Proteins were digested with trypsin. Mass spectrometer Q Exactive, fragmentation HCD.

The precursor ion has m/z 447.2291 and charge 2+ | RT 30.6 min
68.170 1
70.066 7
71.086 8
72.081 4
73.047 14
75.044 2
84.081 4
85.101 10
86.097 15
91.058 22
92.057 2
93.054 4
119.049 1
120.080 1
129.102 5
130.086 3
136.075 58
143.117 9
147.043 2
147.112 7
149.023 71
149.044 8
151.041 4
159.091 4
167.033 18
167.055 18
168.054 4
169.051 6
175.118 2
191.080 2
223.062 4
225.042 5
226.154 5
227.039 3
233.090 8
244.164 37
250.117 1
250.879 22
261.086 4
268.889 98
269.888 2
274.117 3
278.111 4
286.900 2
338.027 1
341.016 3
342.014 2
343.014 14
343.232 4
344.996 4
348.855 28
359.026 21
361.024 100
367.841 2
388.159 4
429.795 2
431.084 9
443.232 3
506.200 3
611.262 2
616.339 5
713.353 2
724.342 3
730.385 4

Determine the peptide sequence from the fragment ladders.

With a charge of 2+, the precursor at m/z 447.2291 amounts to 892.444 Da as a neutral molecule.

For the y series, read from the C-terminus and start from water plus a proton (19.018):
y1 147.112: +128.094 = K
y2 244.164: +97.052 = P
y3 343.232: +99.068 = V
y5 616.339: +273.107 = possibly S + W (order not shown)
y6 730.385: +114.046 = N
Spacing between the final y ion and MH+: 163.07 = Y

The steps fix YN[273.107]VPK, where a mass stands for residues that they leave open.

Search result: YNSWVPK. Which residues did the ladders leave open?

273.107 Da is SW, whose residues add up to 273.111.
Calculated mass 892.444 Da; observed 892.444 Da.

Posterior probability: 0.99
Ions assigned: y(1) at 147.112 | y(2) at 244.164 | y(3) at 343.232 | y(5) at 616.339 | y(6) at 730.385 | b(2) at 278.111 | y(1)-H2O at 129.102 | y(1)-NH3 at 130.086 | y(2)-H2O at 226.154 | y(6)-NH3 at 713.353 | b(2)-NH3 at 261.086 | a(2) at 250.117 | immonium P at 70.066 | immonium V at 72.081 | immonium K-NH3 at 84.081 | immonium Y at 136.075 | immonium W at 159.091